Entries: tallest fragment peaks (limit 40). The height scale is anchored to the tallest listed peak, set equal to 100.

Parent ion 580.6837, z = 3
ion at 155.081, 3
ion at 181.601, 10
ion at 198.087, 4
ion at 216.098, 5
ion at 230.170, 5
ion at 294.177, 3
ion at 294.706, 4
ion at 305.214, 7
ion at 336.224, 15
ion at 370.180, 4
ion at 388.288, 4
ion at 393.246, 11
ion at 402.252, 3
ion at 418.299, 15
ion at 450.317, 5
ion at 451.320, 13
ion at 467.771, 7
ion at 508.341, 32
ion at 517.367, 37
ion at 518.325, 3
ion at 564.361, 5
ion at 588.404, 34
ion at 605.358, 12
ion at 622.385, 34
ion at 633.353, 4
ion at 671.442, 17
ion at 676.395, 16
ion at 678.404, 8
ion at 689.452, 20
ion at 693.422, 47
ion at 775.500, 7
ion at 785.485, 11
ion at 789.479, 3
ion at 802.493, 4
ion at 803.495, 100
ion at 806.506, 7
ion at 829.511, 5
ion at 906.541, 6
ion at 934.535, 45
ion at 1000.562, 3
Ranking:
1. [TMTpro]-LVATNMIANGK[TMTpro], probability 99%
Modifications: a TMTpro tag on the N-terminus and a TMTpro tag on K11
Precursor mass error: +1.8 ppm
Share of listed intensity explained: 82%
Bond coverage: 10 of 10
Protein match: WD repeat-containing protein 11 (Wdr11, Q8K1X1)
Protein positions: 1051-1061
Measured neutral mass: 1739.029 Da
Order not shown by the fragments: none
Annotated peaks: 451.320 (y1) | 508.341 (y2) | 622.385 (y3) | 693.422 (y4) | 806.506 (y5) | 418.299 (b1) | 517.367 (b2) | 588.404 (b3) | 689.452 (b4) | 803.495 (b5) | 934.535 (b6) | 605.358 (y3-NH3) | 676.395 (y4-NH3) | 789.479 (y5-NH3) | 671.442 (b4-H2O) | 785.485 (b5-H2O) | 775.500 (a5) | 906.541 (a6) | 198.087 (int TN-H2O) | 216.098 (int TN) | 305.214 (whole tag)

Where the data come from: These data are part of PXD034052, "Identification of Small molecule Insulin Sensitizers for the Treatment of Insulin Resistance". The material is from Mus musculus. Sample details: multiplex: pooled TMTpro-16plex channels of mixed experimental conditions. Protein digestion was performed with trypsin. Setup: Orbitrap Eclipse, HCD.